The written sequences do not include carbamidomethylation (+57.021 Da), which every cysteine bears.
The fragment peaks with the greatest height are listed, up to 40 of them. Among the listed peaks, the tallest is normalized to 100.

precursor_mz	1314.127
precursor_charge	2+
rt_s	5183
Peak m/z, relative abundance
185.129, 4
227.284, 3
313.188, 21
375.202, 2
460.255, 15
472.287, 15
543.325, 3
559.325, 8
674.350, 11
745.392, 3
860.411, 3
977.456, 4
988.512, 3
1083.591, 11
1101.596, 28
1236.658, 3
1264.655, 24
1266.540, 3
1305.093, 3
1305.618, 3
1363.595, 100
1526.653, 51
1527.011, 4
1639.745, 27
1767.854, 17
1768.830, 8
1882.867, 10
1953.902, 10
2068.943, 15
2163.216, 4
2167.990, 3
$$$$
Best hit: ALQFVDADKLYPCTNCGMAPLSR - 99%
Modified residues: only the fixed ones
Backbone bonds with an ion: 14 of 22
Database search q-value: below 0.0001
Source protein: Methionine synthase (B12-independent) (Pden_1355, A1B1R3)
Protein's organism: Paracoccus denitrificans
Observed mass: 2626.239 Da
Fragment ions: 185.129 is b2 | 313.188 is b3 | 375.202 is internal QFV | 460.255 is b4 | 472.287 is y4 | 543.325 is y5 | 559.325 is b5 | 674.350 is b6 | 745.392 is b7 | 860.411 is b8 | 977.456 is b17(2+) | 988.512 is b9 | 1083.591 is b10-H2O | 1101.596 is b10 | 1236.658 is a11 | 1264.655 is b11 | 1266.540 is y11 | 1305.618 is precursor-NH3(2+) | 1363.595 is y12 | 1526.653 is y13 | 1639.745 is y14 | 1767.854 is y15 | 1882.867 is y16 | 1953.902 is b17 | 2068.943 is y18 | 2167.990 is y19

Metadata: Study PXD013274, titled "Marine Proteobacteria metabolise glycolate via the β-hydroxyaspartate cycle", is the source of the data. Sample origin: Paracoccus denitrificans PD1222. Conditions of this sample: strain: PD1222; material: cells; time: mid-exponential phase; extract: SDS lysate, tryptic peptides (SP3). Protease used: trypsin. Spectra from Q Exactive.